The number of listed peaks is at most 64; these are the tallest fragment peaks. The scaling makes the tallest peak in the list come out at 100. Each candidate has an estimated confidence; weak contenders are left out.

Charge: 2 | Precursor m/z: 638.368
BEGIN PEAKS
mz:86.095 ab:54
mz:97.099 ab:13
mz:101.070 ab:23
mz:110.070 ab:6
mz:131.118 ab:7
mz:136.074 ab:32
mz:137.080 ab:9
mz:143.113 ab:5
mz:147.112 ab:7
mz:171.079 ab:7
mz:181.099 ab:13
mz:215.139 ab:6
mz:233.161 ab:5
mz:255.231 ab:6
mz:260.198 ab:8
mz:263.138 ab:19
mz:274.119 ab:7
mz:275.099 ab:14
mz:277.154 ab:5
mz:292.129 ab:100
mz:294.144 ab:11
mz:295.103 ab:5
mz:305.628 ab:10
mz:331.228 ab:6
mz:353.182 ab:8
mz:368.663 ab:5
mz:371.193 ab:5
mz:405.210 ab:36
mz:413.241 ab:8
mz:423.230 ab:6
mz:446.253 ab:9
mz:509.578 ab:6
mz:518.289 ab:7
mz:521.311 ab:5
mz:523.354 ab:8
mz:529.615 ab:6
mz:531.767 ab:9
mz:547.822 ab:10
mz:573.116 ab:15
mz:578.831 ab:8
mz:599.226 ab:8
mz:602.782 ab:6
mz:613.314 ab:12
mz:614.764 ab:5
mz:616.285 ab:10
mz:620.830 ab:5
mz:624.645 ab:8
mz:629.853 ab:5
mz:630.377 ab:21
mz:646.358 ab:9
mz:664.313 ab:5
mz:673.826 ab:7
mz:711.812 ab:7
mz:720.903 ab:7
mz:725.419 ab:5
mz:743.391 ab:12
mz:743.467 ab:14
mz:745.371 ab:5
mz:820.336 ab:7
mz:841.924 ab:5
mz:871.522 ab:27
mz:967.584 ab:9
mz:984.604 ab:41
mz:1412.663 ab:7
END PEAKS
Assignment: YQIQIAIDALK
Confidence: confident, 99%
Chemical formula: C59H98N14O17 | Calculated monoisotopic mass: 1274.7234 Da | Cleavages seen: 8 of 10 | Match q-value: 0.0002 | From protein: VWFA domain-containing protein (L484_023908, W9R5A0) | Neutral mass: 1274.721 Da | Order not fixed by the main ion series: Y1-Q2, A6-I7
Labelled peaks: 147.112 is y1, 260.198 is y2, 331.228 is y3, 446.253 is y4, 630.377 is y6, 743.467 is y7, 871.522 is y8, 984.604 is y9, 292.129 is b2, 405.210 is b3, 646.358 is b5, 967.584 is y9-NH3, 547.822 is y10-H2O^2, 274.119 is b2-H2O, 275.099 is b2-NH3, 629.853 is precursor-NH3^2, 371.193 is int. AIDA, 413.241 is int. IAID, 86.095 is L/I immonium, 101.070 is Q immonium, 136.074 is Y immonium

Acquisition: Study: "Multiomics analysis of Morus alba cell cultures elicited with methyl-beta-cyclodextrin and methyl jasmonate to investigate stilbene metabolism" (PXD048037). The sample was prepared from Morus alba. Sample conditions: material: suspension culture cells; extract: total protein, phenol extraction, tryptic digest. The proteins were cleaved with trypsin. Recorded with CID fragmentation (instrument: 6550 iFunnel Q-TOF LC/MS).